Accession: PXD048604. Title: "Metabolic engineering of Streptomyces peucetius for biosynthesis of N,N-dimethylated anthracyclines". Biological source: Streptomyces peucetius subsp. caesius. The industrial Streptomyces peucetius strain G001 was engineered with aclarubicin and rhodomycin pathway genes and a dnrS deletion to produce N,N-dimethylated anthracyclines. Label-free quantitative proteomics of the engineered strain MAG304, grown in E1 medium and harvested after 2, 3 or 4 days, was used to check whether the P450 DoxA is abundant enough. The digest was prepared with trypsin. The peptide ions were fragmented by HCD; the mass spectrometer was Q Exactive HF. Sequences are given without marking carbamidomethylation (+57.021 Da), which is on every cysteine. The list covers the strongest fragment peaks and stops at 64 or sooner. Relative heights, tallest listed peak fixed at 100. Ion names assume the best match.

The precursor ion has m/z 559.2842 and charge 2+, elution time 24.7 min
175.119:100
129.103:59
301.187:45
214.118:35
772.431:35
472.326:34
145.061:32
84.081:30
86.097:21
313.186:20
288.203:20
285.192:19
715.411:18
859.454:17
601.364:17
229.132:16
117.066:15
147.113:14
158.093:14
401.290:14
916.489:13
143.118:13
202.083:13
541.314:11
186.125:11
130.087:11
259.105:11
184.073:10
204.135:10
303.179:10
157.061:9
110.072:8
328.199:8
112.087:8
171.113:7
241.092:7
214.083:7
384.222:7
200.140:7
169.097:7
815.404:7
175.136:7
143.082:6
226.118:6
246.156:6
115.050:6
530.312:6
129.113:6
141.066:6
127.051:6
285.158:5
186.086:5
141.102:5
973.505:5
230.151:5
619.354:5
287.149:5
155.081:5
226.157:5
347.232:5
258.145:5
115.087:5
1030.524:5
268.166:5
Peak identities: 175.119: y1 | 288.203: y2 | 401.290: y3 | 472.326: y4 | 601.364: y5 | 715.411: y6 | 772.431: y7 | 859.454: y8 | 916.489: y9 | 973.505: y10 | 1030.524: y11 | 145.061: b2 | 202.083: b3 | 259.105: b4 | 158.093: y1-17 | 127.051: b2-18 | 184.073: b3-18 | 241.092: b4-18 | 117.066: a2 | 115.050: int(GG) | 86.097: immonium L/I | 112.087: immonium R-17 | 129.113: immonium R
Top candidate: SGGGSGNEALIR - 99%
Mods: none; Mass error: +1.3 ppm; Bonds covered: 11 of 11; Protein: DNA integrity scanning protein DisA (disA, A0ABY6I9E6); Location: 13-24; Neutral mass: 1116.554 Da; Order not fixed by the main ion series: none